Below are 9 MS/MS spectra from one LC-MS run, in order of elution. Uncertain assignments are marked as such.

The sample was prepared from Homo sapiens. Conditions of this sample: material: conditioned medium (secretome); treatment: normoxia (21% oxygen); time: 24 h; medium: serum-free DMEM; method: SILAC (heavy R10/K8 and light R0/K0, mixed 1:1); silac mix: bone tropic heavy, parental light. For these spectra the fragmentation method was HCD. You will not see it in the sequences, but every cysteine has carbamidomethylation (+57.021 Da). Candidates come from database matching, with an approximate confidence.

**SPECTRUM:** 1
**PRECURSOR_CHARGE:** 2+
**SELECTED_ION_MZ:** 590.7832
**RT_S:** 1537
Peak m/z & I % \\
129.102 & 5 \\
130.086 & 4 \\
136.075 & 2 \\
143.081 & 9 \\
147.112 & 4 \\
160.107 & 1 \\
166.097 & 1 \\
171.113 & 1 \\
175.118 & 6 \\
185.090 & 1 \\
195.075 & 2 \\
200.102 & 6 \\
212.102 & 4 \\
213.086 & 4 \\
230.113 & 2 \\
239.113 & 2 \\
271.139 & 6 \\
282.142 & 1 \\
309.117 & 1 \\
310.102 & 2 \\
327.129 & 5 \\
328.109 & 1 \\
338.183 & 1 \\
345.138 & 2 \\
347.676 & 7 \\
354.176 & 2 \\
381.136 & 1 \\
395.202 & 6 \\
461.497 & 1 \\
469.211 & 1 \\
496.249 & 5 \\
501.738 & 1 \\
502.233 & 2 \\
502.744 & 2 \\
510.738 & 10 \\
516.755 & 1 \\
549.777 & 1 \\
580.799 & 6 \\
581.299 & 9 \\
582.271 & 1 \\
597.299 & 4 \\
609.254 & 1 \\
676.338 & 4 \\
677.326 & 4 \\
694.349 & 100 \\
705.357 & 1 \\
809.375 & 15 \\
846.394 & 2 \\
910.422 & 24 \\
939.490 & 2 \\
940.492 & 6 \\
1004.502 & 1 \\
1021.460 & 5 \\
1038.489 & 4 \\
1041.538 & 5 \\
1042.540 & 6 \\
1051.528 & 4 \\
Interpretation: AAQTDPTTGYR (prob. 0.99)
Modified residues: none
Theoretical neutral mass: 1179.5520 Da
Order taken from the database: none
Fragment ions:
136.075	immonium Y
143.081	b(2)
175.118	y(1)
185.090	internal DP-CO
200.102	internal AQ
212.102	internal QT-H2O
213.086	internal DP
230.113	internal QT
271.139	b(3)
327.129	internal QTD-H2O
338.183	y(2)
345.138	internal QTD
347.676	y(6)^2+
354.176	b(4)-H2O
395.202	y(3)
496.249	y(4)
510.738	y(9)-H2O^2+
582.271	p-NH3^2+
597.299	y(5)
676.338	y(6)-H2O
677.326	y(6)-NH3
694.349	y(6)
809.375	y(7)
910.422	y(8)
1021.460	y(9)-NH3
1038.489	y(9)

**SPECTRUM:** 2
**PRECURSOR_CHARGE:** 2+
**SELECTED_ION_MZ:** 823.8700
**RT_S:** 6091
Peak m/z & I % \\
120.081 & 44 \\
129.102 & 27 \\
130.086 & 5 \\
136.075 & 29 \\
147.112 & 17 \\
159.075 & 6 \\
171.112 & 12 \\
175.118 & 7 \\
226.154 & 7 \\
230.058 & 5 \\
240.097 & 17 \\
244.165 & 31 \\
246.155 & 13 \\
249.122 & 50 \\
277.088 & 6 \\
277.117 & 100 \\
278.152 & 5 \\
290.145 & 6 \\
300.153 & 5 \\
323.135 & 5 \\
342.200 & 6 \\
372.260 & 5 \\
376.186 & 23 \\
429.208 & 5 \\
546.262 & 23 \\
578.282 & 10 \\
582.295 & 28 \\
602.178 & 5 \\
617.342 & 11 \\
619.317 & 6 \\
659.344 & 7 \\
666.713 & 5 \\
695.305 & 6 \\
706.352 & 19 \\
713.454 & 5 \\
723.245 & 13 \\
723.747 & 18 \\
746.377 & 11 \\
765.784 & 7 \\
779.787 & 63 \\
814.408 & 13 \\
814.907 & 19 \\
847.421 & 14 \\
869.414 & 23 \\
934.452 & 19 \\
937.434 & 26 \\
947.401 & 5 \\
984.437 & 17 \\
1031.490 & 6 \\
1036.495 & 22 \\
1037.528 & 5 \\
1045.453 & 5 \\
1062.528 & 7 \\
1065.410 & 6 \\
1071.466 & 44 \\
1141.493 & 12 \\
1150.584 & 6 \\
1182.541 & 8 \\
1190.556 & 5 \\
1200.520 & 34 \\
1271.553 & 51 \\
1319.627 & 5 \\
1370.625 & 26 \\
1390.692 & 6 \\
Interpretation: FEVAESDYSNNIMK (prob. 0.99)
Modified residues: none
Theoretical neutral mass: 1645.7294 Da
Order taken from the database: F1-E2, N10-I12
Fragment ions:
120.081	immonium F
129.102	y(1)-H2O
130.086	y(1)-NH3
136.075	immonium Y
147.112	y(1)
171.112	internal VA
249.122	a(2)
277.117	b(2)
278.152	y(2)
300.153	internal EVA
376.186	b(3)
429.208	b(4)-H2O
619.317	y(5)
706.352	y(6)
869.414	y(7)
984.437	y(8)
1071.466	y(9)
1200.520	y(10)
1271.553	y(11)
1370.625	y(12)

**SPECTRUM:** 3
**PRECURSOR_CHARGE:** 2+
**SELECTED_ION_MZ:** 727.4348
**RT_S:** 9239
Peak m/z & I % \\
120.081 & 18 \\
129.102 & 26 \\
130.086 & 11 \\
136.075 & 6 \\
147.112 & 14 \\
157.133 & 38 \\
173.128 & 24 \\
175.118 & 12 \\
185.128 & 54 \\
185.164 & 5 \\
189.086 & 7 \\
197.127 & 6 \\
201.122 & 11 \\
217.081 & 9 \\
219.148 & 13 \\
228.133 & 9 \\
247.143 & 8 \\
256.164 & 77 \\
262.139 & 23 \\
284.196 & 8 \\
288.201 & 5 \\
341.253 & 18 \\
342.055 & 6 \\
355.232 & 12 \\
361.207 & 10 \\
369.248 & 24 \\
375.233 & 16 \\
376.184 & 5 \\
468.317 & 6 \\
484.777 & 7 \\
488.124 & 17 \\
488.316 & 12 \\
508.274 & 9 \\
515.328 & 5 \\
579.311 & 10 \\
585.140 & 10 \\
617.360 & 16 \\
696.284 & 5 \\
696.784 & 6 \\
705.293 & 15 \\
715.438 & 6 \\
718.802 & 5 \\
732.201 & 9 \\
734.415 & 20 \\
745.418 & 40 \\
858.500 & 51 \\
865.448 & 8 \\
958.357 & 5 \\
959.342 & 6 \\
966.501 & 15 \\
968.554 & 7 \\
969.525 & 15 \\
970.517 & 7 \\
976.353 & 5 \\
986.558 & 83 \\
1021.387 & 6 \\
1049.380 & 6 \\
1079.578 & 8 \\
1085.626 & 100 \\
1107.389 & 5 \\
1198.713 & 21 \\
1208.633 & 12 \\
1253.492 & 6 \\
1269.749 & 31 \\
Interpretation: AIAIVQLQELSLR (prob. 0.99)
Modified residues: none
Theoretical neutral mass: 1452.8664 Da
Order taken from the database: A1-I2
Fragment ions:
157.133	a(2)
173.128	internal LS-CO
175.118	y(1)
185.128	b(2)
201.122	internal LS
228.133	internal VQ
256.164	b(3)
284.196	internal AIV
288.201	y(2)
341.253	a(4)
369.248	b(4)
375.233	y(3)
468.317	b(5)
484.777	y(8)-H2O^2+
488.316	y(4)
617.360	y(5)
745.418	y(6)
858.500	y(7)
968.554	y(8)-H2O
969.525	y(8)-NH3
986.558	y(8)
1085.626	y(9)
1198.713	y(10)
1269.749	y(11)

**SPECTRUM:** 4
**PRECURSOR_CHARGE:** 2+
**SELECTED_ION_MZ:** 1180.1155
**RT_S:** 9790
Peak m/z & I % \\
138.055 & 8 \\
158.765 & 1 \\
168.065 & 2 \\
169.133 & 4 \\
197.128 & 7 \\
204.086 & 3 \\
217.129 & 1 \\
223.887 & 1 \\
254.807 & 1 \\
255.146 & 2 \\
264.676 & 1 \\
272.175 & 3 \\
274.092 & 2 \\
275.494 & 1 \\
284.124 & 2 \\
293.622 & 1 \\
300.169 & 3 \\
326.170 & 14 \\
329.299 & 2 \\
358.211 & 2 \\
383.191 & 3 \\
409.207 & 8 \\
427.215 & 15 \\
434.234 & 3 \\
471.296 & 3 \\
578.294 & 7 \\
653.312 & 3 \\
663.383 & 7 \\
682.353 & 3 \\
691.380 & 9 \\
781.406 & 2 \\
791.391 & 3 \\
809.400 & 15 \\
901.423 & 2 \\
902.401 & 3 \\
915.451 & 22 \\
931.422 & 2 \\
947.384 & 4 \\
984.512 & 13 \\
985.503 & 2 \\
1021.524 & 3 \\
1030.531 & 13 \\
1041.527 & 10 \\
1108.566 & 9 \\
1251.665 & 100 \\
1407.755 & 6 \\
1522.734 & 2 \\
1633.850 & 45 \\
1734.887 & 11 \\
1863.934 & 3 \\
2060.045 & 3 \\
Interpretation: WLPVETPEGVPLGPPENISATR (prob. 0.90)
Modified residues: none
Theoretical neutral mass: 2358.2220 Da
Order taken from the database: W1-L2, P3-V4, P7-E8, G9-V10, P11-L12, P14-I18, S19-R22
Fragment ions:
169.133	internal PV-CO
197.128	internal PV
272.175	a(2)
284.124	internal PEG
300.169	b(2)
326.170	internal PVE
383.191	internal PEGV
427.215	internal PVET
434.234	y(4)
653.312	internal PVETPE
984.512	y(9)
1021.524	y(20)-H2O^2+
1030.531	y(20)^2+
1041.527	y(10)
1108.566	b(10)
1251.665	y(12)
1407.755	y(14)
1633.850	y(16)
1734.887	y(17)
1863.934	y(18)
2060.045	y(20)

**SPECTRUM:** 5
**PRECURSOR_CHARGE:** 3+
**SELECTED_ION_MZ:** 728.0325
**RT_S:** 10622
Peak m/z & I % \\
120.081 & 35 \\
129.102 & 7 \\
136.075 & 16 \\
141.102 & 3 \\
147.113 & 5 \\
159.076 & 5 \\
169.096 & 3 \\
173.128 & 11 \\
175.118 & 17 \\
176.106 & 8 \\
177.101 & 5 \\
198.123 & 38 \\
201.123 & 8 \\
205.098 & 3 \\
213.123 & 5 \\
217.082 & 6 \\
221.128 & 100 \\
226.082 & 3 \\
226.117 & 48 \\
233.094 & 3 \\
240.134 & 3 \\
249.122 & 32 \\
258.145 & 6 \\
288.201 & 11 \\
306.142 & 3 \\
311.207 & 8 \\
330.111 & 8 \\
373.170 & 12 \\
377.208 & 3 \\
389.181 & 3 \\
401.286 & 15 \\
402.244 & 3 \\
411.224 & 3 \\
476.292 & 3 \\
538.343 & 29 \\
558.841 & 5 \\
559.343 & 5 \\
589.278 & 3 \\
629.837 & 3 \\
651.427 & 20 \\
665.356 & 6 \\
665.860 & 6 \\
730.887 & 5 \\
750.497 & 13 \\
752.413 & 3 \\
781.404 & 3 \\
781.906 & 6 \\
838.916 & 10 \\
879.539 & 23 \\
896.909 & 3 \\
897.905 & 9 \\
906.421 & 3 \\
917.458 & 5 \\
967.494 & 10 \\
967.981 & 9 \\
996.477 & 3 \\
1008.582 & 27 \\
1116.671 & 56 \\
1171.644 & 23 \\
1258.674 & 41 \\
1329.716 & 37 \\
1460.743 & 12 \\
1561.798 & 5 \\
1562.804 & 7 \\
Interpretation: TFTGVDTMASYEEVLHLLR (prob. 0.99)
Modified residues: none
Theoretical neutral mass: 2181.0776 Da
Order taken from the database: T1-F2, T3-V5
Fragment ions:
120.081	immonium F
136.075	immonium Y
159.076	internal TG
175.118	y(1)
205.098	internal TM-CO
217.082	internal DT
221.128	a(2)
233.094	internal TM
240.134	internal TGV-H2O
249.122	b(2)
258.145	internal TGV
288.201	y(2)
306.142	internal FTG
373.170	internal TGVD
389.181	b(4)-H2O
401.286	y(3)
538.343	y(4)
629.837	y(10)^2+
651.427	y(5)
665.356	y(11)^2+
665.860	y(11)^2+ isotope
730.887	y(12)^2+
750.497	y(6)
781.404	y(13)^2+
838.916	y(14)^2+
879.539	y(7)
967.494	y(17)^2+
1008.582	y(8)
1171.644	y(9)
1258.674	y(10)
1329.716	y(11)
1460.743	y(12)
1561.798	y(13)
1562.804	y(13) isotope

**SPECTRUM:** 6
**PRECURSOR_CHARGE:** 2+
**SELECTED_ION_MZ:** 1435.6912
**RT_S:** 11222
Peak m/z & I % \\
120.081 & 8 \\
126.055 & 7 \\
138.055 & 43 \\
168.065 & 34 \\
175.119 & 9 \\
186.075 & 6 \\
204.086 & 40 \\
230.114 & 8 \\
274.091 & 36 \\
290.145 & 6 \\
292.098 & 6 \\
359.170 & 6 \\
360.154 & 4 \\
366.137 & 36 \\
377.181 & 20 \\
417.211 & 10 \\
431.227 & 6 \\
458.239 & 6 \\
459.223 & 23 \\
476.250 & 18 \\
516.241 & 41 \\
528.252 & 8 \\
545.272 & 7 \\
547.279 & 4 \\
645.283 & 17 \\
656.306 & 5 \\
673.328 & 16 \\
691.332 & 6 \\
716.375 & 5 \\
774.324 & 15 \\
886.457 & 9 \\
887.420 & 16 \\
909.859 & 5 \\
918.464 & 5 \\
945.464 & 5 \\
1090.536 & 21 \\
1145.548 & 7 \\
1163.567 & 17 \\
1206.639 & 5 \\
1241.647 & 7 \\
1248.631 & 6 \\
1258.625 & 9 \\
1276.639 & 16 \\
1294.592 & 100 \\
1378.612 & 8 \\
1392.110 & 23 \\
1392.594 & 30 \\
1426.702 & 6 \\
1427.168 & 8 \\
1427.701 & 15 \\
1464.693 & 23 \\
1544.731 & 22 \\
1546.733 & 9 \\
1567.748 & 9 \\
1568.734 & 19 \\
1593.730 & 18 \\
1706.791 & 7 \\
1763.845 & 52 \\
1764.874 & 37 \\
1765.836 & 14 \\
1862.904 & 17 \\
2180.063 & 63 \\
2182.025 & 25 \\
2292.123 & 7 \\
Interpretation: QTFVSQPGYVGLEGLPYFLEEPEDR (prob. 0.99)
Modified residues: none
Theoretical neutral mass: 2869.3810 Da
Order taken from the database: Q1-T2, S5-Q6, P7-Y9, G11-L12, G14-L15, P16-F18, P22-E23
Fragment ions:
120.081	immonium F
175.119	y(1)
230.114	b(2)
290.145	y(2)
359.170	b(3)-H2O
360.154	b(3)-NH3
377.181	b(3)
417.211	internal PGYV
431.227	internal GLPY
458.239	b(4)-H2O
459.223	b(4)-NH3
476.250	b(4)
516.241	y(4)
545.272	b(5)-H2O
645.283	y(5)
673.328	b(6)-H2O
691.332	b(6)
774.324	y(6)
887.420	y(7)
1090.536	y(19)^2+
1145.548	y(20)-H2O^2+
1294.592	y(10)
1426.702	p-H2O^2+
1427.168	p-NH3^2+
1464.693	y(12)
1593.730	y(13)
1763.845	y(15)
1862.904	y(16)
2180.063	y(19)

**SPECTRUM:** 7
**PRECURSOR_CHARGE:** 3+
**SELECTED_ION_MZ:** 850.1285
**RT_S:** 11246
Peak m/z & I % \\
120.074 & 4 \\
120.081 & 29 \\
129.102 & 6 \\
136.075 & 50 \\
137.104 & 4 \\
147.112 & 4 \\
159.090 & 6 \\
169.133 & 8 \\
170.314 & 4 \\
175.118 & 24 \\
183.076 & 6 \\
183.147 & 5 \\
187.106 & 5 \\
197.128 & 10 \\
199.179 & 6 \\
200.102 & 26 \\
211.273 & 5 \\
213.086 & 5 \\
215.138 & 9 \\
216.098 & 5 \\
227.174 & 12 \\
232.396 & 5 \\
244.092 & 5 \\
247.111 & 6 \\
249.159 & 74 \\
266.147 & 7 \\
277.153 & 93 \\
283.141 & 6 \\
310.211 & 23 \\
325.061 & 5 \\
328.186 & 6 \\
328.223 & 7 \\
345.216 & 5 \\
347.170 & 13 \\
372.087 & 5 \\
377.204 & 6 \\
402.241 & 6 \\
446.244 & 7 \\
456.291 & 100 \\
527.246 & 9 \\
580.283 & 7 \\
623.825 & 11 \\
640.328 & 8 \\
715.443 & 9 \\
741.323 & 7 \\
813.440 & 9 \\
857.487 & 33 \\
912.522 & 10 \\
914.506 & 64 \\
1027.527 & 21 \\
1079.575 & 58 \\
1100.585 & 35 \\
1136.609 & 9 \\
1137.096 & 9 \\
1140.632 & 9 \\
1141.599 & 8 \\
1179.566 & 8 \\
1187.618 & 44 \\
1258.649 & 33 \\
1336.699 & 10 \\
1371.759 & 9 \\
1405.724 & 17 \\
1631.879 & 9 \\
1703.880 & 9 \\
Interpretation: YLLPDTNVLLHQIDVLEDPAIR as its M+1 isotope (prob. 0.90)
Modified residues: none
Theoretical neutral mass: 2546.3744 Da
Order taken from the database: Y1-L2, P4-V8, H11-Q12, L16-D18, P19-I21
Fragment ions:
136.075	immonium Y
175.118	y(1)
199.179	internal LL-CO
213.086	internal PD
216.098	internal TN
227.174	internal LL
249.159	a(2)
277.153	b(2)
328.186	internal IDV
456.291	y(4)
527.246	internal PDTNV
640.328	internal PDTNVL
813.440	y(7)
857.487	y(15)-NH3^2+
912.522	y(8)
914.506	y(16)-NH3^2+
1027.527	y(9)
1079.575	y(19)^2+
1140.632	y(10)
1405.724	y(12)
1631.879	y(14)

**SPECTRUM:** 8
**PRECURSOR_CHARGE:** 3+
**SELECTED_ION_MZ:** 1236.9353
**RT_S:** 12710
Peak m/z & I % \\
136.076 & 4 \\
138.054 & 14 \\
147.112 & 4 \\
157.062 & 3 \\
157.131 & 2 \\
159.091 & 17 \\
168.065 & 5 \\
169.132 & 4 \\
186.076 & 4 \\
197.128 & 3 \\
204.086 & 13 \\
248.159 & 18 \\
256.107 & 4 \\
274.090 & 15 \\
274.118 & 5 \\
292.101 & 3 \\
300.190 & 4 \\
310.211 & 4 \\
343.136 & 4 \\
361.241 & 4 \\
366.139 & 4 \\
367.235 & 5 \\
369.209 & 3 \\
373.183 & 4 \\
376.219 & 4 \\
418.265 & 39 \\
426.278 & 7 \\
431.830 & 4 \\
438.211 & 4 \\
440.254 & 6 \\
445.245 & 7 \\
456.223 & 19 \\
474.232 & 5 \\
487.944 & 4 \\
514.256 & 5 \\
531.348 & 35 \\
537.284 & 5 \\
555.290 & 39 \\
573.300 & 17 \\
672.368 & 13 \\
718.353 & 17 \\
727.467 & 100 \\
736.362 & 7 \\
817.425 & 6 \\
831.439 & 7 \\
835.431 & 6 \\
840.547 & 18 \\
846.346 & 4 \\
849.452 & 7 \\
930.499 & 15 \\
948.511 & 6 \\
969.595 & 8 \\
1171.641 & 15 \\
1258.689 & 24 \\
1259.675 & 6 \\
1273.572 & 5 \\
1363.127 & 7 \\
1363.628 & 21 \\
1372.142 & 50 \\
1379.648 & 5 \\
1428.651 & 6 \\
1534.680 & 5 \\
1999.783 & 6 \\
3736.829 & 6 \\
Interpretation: SWSLVYLPTIQSCWNYGFSCSSDELPVLGLTK as its M+1 isotope (prob. 0.80) / SWSLVYLPTIQSCWN[+0.9840]YGFSCSSDELPVLGLTK (prob. 0.05)
Fragment ions under the best match:
136.076	immonium Y
147.112	y(1)
159.091	immonium W
169.132	internal PV-CO
197.128	internal PV
248.159	y(2)
256.107	b(2)-H2O
274.118	b(2)
300.190	internal SLV
310.211	internal LPV
343.136	b(3)-H2O
361.241	y(3)
367.235	internal PVLG
376.219	internal LVY
418.265	y(4)
456.223	b(4)-H2O
474.232	b(4)
531.348	y(5)
555.290	b(5)-H2O
573.300	b(5)
718.353	b(6)-H2O
727.467	y(7)
736.362	b(6)
831.439	b(7)-H2O
840.547	y(8)
849.452	b(7)
969.595	y(9)
1171.641	y(11)
1258.689	y(12)

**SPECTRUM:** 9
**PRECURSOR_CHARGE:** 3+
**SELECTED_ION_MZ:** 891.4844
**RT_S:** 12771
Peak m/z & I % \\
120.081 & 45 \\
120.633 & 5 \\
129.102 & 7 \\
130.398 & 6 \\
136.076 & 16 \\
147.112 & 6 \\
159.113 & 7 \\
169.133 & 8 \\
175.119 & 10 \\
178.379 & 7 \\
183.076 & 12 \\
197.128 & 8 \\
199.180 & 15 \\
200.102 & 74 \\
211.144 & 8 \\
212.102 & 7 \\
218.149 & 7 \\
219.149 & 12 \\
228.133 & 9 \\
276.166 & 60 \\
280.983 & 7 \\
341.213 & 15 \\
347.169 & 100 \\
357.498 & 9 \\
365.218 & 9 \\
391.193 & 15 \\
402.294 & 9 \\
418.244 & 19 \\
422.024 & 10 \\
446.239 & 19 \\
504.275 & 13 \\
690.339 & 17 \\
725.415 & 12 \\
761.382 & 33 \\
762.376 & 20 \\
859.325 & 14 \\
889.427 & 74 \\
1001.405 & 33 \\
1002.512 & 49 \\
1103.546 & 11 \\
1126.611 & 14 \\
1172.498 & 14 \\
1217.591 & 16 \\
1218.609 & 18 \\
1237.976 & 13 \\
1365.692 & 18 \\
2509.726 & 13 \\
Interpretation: LINVEGVGVAELLFNTIQAADIDTR as its M+1 isotope (prob. 0.90)
Modified residues: none
Theoretical neutral mass: 2670.4228 Da
Order taken from the database: L1-N3, V4-V7, G8-F14, N15-T16, A20-D21
Fragment ions:
120.081	immonium F
175.119	y(1)
199.180	a(2)
200.102	internal QA
228.133	internal IN
276.166	y(2)
341.213	b(3)
391.193	y(3)
504.275	y(4)
690.339	y(6)
725.415	b(7)
761.382	y(7)
889.427	y(8)
1002.512	y(9)
1217.591	y(11)